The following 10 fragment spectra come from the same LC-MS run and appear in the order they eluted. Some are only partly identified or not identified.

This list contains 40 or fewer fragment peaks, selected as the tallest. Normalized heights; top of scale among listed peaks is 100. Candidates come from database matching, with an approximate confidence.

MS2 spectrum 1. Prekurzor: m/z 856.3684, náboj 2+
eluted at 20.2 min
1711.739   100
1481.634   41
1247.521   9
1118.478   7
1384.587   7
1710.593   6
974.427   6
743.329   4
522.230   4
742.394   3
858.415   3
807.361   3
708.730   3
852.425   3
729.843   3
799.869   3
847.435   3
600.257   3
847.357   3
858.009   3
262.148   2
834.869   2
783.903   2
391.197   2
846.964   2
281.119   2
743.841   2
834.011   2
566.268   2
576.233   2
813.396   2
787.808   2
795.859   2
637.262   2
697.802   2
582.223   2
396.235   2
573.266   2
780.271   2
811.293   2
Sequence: HDSQNQYDYVASER
Estimated confidence: low, 60%
Annotation:
mz,ion
391.197,y3
576.233,b9++
582.223,b5
847.357,p-H2O++
1711.739,p

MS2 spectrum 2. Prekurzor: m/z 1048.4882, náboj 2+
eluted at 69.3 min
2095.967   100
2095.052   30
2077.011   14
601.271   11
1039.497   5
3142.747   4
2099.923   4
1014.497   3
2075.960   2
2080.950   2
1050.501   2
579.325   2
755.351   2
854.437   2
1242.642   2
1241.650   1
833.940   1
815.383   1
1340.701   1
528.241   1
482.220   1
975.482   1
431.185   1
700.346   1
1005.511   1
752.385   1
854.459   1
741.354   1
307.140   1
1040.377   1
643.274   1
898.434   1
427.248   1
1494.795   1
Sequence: DWYEESQLHESIYQLR
Estimated confidence: low, 60%
Annotation:
mz,ion
579.325,y4
1039.497,p-H2O++
2095.967,p

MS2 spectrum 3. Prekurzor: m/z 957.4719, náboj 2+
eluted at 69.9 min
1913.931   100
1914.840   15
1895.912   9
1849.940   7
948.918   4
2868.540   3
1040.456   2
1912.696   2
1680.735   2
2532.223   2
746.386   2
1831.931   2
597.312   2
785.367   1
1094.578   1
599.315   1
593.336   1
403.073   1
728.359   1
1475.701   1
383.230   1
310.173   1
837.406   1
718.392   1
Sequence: EIGLWFKPEEM[Oxidation]VEYK
Estimated confidence: fairly high, 90%
Elemental formula: C90H132N18O26S
Residues the ladder does not order: E1-W5, P8-V12, Y14-K15
Annotation:
mz,ion
310.173,y2
599.315,b5
718.392,a6
728.359,b6-H2O
746.386,b6
1040.456,y8
1475.701,b12
1913.931,p

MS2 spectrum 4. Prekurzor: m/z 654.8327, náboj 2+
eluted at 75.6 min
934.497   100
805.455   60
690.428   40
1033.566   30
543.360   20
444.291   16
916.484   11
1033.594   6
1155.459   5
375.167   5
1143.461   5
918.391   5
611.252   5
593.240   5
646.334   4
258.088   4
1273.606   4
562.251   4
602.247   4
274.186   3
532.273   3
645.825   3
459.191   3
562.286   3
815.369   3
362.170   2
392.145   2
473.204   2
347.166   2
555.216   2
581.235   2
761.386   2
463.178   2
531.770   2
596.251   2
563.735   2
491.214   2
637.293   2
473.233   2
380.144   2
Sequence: GSMVEDFVAVVR
Estimated confidence: high, 99%
Elemental formula: C57H93N15O18S
Residues the ladder does not order: G1-M3, A9-V10, V11-R12
Annotation:
mz,ion
258.088,b3-H2O
274.186,y2
362.170,int DFV
375.167,b4
392.145,int EDF
444.291,y4
491.214,int VEDF
543.360,y5
645.825,p-H2O++
690.428,y6
805.455,y7
916.484,y8-H2O
934.497,y8
1033.566,y9

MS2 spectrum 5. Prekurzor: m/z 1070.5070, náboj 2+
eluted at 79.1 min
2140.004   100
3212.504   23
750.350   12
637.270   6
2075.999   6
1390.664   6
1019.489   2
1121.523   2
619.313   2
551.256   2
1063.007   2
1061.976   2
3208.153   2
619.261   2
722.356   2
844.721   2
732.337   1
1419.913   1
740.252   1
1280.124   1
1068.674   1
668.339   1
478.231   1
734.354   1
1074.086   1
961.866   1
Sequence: M[Oxidation]GTSIMLPTAGGDLDISSAMR
Estimated confidence: very low, 35%
Alternatives: MGTSIM[Oxidation]LPTAGGDLDISSAMR - very low, 20%
Annotation for the first candidate:
mz,ion
551.256,y5
619.261,b6-H2O
637.270,b6
722.356,a7
732.337,b7-H2O
750.350,b7
1019.489,b10
1121.523,y11
1390.664,y14
2140.004,p

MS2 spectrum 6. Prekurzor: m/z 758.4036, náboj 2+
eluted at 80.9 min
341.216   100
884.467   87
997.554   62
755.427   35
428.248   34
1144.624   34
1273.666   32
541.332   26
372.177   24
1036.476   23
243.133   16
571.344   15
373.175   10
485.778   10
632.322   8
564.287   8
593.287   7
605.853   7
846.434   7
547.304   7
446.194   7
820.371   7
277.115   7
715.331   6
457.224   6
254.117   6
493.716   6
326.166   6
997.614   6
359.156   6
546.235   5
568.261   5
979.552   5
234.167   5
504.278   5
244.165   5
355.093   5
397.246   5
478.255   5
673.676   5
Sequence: IEEFLEDVLSPPK
Estimated confidence: high, 99%
Elemental formula: C70H110N14O23
Residues the ladder does not order: I1-E2, D7-V8, P12-K13
Annotation:
mz,ion
243.133,b2
244.165,y2
277.115,int EF
341.216,y3
372.177,b3
397.246,int VLSP
428.248,y4
457.224,int LEDV
541.332,y5
632.322,b5
755.427,y7
884.467,y8
979.552,y9-H2O
997.554,y9
1144.624,y10
1273.666,y11

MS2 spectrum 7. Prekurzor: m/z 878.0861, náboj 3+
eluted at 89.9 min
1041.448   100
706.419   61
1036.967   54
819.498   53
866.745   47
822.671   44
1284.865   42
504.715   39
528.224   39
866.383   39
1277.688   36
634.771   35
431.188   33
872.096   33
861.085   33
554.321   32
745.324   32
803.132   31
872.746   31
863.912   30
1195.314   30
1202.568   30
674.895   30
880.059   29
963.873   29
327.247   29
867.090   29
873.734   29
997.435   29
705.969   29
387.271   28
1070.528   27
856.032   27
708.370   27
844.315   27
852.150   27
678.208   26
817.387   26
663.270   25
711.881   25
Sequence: HFDGAYSTFGQGSGNTWLTAFVLR
Estimated confidence: fairly high, 90%
Elemental formula: C121H170N32O35
Residues the ladder does not order: H1-A5, Y6-G12, G14-W17, T19-F21, V22-R24
Annotation:
mz,ion
387.271,y3
431.188,b8-H2O++
504.715,b9-H2O++
528.224,b5
634.771,b12++
706.419,y6
819.498,y7
872.096,p-H2O+++
1041.448,b20-NH3++
1277.688,y11

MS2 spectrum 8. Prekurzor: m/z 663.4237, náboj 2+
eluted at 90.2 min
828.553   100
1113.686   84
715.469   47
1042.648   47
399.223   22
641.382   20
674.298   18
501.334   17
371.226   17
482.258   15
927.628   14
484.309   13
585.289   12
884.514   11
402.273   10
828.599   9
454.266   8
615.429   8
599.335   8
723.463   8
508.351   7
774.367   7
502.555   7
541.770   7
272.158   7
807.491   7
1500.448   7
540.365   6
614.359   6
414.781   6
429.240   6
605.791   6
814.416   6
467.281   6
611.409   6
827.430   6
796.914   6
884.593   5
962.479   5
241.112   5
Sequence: VLADVLTIVIAAK
Estimated confidence: high, 99%
Elemental formula: C62H112N14O17
Residues the ladder does not order: V1-L2, T7-I8, I10-K13
Annotation:
mz,ion
272.158,y3-NH3
371.226,a4
399.223,b4
402.273,y4
414.781,y8++
484.309,y5-NH3
501.334,y5
715.469,y7
807.491,b8-H2O
828.553,y8
927.628,y9
1042.648,y10
1113.686,y11

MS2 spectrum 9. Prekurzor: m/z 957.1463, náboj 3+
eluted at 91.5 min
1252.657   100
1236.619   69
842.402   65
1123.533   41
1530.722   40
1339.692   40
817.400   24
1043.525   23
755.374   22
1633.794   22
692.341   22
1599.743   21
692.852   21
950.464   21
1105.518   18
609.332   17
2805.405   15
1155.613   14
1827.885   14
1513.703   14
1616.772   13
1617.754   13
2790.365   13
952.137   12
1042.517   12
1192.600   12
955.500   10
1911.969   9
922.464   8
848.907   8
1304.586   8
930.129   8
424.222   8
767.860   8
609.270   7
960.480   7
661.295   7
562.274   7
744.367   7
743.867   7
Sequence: [Gln->pyro-Glu]-QLAQGKPSESNIFM[Oxidation]SPISISSAFAMTK
Estimated confidence: high, 99%
Elemental formula: C126H201N31O41S2
Residues the ladder does not order: Q1-Q4, G5-K6, P7-E9, S10-N11, S21-K27
Annotation:
mz,ion
424.222,b4
562.274,b11++
609.332,b6
692.341,b13++
743.867,y14++
744.367,y14++ M+1
755.374,y7
817.400,y15++
842.402,y8
848.907,b16-H2O++
922.464,b9
955.500,y9
1042.517,y10
1105.518,b11-H2O
1123.533,b11
1155.613,y11
1236.619,b12
1252.657,y12
1339.692,y13
1513.703,b14-NH3
1530.722,b14
1599.743,b15-H2O
1616.772,y15-NH3
1617.754,b15
1633.794,y15
1827.885,b17

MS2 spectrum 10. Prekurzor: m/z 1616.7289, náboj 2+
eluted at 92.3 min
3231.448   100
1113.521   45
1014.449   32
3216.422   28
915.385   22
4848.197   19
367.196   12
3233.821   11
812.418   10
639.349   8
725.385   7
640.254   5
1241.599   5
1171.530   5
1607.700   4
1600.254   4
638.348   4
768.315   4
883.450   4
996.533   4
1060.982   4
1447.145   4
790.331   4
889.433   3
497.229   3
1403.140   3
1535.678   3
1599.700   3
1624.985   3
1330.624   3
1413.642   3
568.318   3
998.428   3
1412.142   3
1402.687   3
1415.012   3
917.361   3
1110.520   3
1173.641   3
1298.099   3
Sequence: [Gln->pyro-Glu]-QLDAGGDQFVVGANMNDTPYC[Carbamidomethyl]LASSATVGYK
Estimated confidence: fairly high, 90%
Elemental formula: C139H210N36O49S2
Residues the ladder does not order: Q1-D3, A4-D7, G12-A13, N14-C21, A26-V28, G29-K31
Annotation:
mz,ion
367.196,y3
638.348,y6
640.254,b7
725.385,y7
768.315,b8
812.418,y8
883.450,y9
915.385,b9
996.533,y10
1014.449,b10
1113.521,b11
1241.599,b13
1403.140,y27-NH3++
1447.145,y28++
1607.700,p-H2O++

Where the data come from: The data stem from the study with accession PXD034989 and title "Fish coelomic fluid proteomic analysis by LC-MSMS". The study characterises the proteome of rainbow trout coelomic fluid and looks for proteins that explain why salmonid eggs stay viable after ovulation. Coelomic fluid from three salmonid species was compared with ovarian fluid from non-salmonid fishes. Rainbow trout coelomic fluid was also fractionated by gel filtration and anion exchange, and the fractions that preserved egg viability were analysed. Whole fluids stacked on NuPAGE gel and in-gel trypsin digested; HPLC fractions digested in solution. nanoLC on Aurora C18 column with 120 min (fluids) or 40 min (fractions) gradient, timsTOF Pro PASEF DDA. Proteins were subjected to digestion with trypsin. Note that the instrument was timsTOF Pro.